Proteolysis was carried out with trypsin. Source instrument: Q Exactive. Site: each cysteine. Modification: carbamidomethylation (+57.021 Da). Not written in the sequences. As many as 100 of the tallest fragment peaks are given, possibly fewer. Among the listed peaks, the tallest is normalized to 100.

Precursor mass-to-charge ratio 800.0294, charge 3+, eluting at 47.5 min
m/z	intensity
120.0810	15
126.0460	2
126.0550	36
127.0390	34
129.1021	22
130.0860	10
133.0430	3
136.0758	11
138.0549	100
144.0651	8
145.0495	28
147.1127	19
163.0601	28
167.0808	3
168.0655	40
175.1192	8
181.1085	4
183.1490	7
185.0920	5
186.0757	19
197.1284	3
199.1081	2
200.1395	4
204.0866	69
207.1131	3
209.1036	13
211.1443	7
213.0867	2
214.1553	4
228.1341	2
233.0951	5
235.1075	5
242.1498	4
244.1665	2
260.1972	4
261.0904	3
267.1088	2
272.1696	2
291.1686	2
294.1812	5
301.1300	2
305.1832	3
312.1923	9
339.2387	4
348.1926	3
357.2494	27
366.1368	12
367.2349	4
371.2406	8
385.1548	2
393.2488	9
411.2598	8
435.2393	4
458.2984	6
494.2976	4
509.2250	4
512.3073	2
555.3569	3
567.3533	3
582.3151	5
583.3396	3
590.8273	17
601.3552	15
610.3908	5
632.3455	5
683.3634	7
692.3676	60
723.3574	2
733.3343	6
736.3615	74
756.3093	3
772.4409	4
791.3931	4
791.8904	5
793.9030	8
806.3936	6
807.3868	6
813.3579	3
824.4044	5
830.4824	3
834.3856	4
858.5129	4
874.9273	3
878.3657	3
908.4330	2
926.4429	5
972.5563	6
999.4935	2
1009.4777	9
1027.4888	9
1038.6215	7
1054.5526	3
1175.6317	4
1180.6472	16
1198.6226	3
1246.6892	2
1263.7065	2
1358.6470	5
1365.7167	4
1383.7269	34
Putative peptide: HAN(HexNAc2Hex5)WTLTPLK selected as M+1
Estimated probability: 90%
Lower-ranked matches: none close
Mods: an N-glycan of composition HexNAc2Hex5 on N3 | Chemical formula: C101H161N17O49 | Calculated mass: 2396.0629 Da | Bonds covered: 7 of 9 | Precursor neutral mass: 2397.066 Da (M+1 peak) | Order taken from the database: H1-A2, T5-L6
Marked peaks: y1+ 147.1127, y2+ 260.1972, y3+ 357.2494, y4+ 458.2984, y7+ 858.5129, y8+ 972.5563, b2+ 209.1036, b4+ 509.2250, b6+ 723.3574, b7+ 824.4044, y1-H2O+ 129.1021, y1-NH3+ 130.0860, y3-H2O+ 339.2387, b7-H2O+ 806.3936, b7-NH3+ 807.3868, a2+ 181.1085, HexNAc fragment oxonium 138.0549, HexNAc fragment oxonium 144.0651, HexNAc-2H2O oxonium 168.0655, HexNAc-H2O oxonium 186.0757, HexNAc oxonium 204.0866, HexHexNAc oxonium 366.1368, Y0++ 590.8273, Y1++ 692.3676, Y2++ 793.9030, Y3++ 874.9273, Y0+ 1180.6472, Y1+ 1383.7269, internal PL-CO 183.1490, internal TP 199.1081, internal PL 211.1443, internal LTP-H2O 294.1812, internal NW 301.1300, internal LTP 312.1923